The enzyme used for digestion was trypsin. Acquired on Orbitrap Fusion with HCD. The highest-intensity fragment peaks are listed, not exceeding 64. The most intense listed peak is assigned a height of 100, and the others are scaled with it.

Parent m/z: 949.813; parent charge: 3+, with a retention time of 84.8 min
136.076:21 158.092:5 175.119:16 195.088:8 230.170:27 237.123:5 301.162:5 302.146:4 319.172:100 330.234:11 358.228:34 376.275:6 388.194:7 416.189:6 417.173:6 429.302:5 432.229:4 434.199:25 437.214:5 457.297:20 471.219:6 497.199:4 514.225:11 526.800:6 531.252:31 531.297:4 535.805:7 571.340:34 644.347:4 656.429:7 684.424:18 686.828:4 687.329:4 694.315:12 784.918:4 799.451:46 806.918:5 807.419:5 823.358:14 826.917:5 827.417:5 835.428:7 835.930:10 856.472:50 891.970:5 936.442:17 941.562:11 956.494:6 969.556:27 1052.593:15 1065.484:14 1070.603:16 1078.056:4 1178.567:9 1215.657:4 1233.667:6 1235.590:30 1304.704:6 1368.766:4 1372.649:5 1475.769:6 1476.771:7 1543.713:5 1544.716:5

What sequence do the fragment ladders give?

With m/z 949.813 and charge 3+, the precursor has a neutral mass of 2846.417 Da.

The y ions, taken from the C-terminus, build up from water plus a proton (19.018):
y1 175.119: +156.101 = R
y3 319.172: +144.053 = possibly G + S (order not shown)
y4 434.199: +115.027 = D
y5 531.252: +97.053 = P
y6 694.315: +163.063 = Y
y7 823.358: +129.043 = E
y8 936.442: +113.084 = L/I
y9 1065.484: +129.042 = E
y10 1178.567: +113.083 = L/I
y11 1235.590: +57.023 = G
y12 1372.649: +137.059 = H
y14 1543.713: +171.064 = possibly G + N (order not shown)
Spacing between the final y ion and MH+: 1303.71 = an open gap

b series, N-terminal residue first, counted from a proton (1.007):
b1 358.228: +357.221 = Q with the terminal +229.16
b2 457.297: +99.069 = V
b3 571.340: +114.043 = N
b4 684.424: +113.084 = L/I
b5 799.451: +115.027 = D
b6 856.472: +57.021 = G
b7 969.556: +113.084 = L/I
b8 1070.603: +101.047 = T
b9 1233.667: +163.064 = Y
b10 1304.704: +71.037 = A
b12 1475.769: +171.065 = possibly G + N (order not shown)

That gives [TMT6plex]-QVNLDGLTYA[171.065]HGLELEYPD[144.053]R; these steps do not settle the rest. I and L are not distinguished.

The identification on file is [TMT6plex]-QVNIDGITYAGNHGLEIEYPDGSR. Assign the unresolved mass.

The gap of 171.065 is GN, calculated 171.064.
The gap of 144.053 is GS, calculated 144.053.
Its calculated mass is 2846.404 Da, and the precursor gives 2846.417.

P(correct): 99%
Labelled peaks: y1 = 175.12 | y3 = 319.17 | y4 = 434.20 | y5 = 531.25 | y6 = 694.32 | y7 = 823.36 | y8 = 936.44 | y9 = 1065.48 | y10 = 1178.57 | y11 = 1235.59 | y12 = 1372.65 | y12(2+) = 686.83 | y14 = 1543.71 | b1 = 358.23 | b2 = 457.30 | b3 = 571.34 | b4 = 684.42 | b5 = 799.45 | b6 = 856.47 | b7 = 969.56 | b8 = 1070.60 | b9 = 1233.67 | b10 = 1304.70 | b12 = 1475.77 | b13(2+) = 806.92 | b14(2+) = 835.43 | b15(2+) = 891.97 | b16(2+) = 956.49 | y1-17 = 158.09 | y3-18 = 301.16 | y3-17 = 302.15 | y4-18 = 416.19 | y4-17 = 417.17 | y5-17 = 514.23 | b8-18 = 1052.59 | b9-18 = 1215.66 | b14-17(2+) = 826.92 | a1 = 330.23 | a2 = 429.30 | a4 = 656.43 | a7 = 941.56 | internal HG = 195.09 | internal HGLE = 437.21 | Imm-Y = 136.08 | tag ion = 230.17 | y12(2+) iso1 = 687.33 | b13(2+) iso1 = 807.42 | b14-17(2+) iso1 = 827.42 | b14(2+) iso1 = 835.93 | b12 iso1 = 1476.77 | y14 iso1 = 1544.72